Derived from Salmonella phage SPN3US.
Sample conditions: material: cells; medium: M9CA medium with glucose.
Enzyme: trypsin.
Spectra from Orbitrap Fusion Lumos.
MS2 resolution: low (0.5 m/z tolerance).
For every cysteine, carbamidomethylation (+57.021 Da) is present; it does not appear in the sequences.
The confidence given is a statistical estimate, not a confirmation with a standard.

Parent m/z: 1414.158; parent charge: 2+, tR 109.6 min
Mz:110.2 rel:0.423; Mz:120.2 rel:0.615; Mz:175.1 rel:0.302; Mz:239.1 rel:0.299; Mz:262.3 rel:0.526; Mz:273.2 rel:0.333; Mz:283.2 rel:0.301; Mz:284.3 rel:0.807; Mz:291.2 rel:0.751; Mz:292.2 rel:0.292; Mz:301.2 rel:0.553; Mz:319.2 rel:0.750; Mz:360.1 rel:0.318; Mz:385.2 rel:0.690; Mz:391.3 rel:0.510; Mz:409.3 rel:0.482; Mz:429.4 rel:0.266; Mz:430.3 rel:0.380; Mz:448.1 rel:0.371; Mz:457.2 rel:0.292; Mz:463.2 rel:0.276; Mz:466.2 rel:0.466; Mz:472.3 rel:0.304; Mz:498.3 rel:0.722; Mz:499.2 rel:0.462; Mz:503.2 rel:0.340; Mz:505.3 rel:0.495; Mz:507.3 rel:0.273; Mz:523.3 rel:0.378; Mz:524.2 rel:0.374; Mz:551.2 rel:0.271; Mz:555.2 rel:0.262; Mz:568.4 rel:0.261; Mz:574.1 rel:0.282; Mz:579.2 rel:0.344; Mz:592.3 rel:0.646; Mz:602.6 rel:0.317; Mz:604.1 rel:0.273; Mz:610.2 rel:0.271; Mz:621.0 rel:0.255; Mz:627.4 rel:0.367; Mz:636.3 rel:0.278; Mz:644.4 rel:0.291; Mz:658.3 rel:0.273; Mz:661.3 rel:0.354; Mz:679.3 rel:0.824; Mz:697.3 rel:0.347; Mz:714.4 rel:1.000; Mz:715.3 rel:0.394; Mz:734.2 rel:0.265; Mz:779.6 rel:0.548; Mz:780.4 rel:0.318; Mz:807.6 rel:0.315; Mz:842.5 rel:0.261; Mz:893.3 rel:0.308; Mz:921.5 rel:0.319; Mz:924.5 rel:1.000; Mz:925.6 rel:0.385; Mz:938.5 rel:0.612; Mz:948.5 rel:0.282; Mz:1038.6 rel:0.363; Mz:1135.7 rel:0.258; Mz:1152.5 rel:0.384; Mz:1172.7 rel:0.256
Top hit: no confident match
Precursor neutral mass: 2826.301 Da